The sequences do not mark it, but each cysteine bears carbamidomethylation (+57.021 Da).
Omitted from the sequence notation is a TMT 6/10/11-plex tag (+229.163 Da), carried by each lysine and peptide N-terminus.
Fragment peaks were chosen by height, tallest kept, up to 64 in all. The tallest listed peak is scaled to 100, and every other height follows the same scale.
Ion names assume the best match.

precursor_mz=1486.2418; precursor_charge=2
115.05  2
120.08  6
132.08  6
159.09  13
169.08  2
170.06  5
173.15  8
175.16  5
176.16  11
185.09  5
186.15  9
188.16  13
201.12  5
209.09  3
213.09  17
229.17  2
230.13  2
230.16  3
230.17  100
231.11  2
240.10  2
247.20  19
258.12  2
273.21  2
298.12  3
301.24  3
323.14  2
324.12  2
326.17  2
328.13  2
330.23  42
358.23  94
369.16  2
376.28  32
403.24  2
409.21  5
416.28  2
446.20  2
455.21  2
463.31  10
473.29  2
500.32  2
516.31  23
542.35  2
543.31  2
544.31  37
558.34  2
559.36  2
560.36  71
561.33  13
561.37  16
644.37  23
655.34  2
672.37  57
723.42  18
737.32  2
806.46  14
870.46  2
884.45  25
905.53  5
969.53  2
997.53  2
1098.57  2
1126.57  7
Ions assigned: y1 376.28; y2 463.31; y3 560.36; y4 723.42; y5 870.46; y6 969.53; b1 358.23; b2 544.31; b3 672.37; b5 884.45; b6 997.53; b7 1126.57; y3-H2O 542.35; y5-CH4SO 806.46; y6-CH4SO 905.53; b3-NH3 655.34; a1 330.23; a2 516.31; a3 644.37; a7 1098.57; int(PS) 185.09; int(PD) 213.09; int(WA-CO) 230.13; int(WA) 258.12; int(PDI) 326.17; int(PDIE) 455.21; F immonium 120.08; W immonium 159.09; whole tag 230.17
Peptide call: QWQPDIEWAEQFSGAVM(ox)YPSK
Conf.: secure
PTMs: oxidation on M17
Formula: C131[13C]8H201N29[15N]2O39S
Intensity explained: 79%
Cleavages seen: 12 of 20
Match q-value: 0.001
From protein: NADH dehydrogenase [ubiquinone] iron-sulfur protein 2, mitochondrial (Ndufs2, Q91WD5)
Protein's organism: Mus musculus
Observed mass: 2970.469 Da

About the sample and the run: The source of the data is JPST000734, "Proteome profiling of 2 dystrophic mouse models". The specimen is from Mus musculus. Sample details: strain: C57BL/6 background; material: tibialis anterior muscle; health: mixed: healthy and Duchenne muscular dystrophy models; time: 80 weeks of age; multiplexed genotypes: wild type, mdx, mdx52 (3 mice each); fraction: IEF fraction 27. Digestion of the proteins employed trypsin. These are HCD spectra acquired on Q Exactive.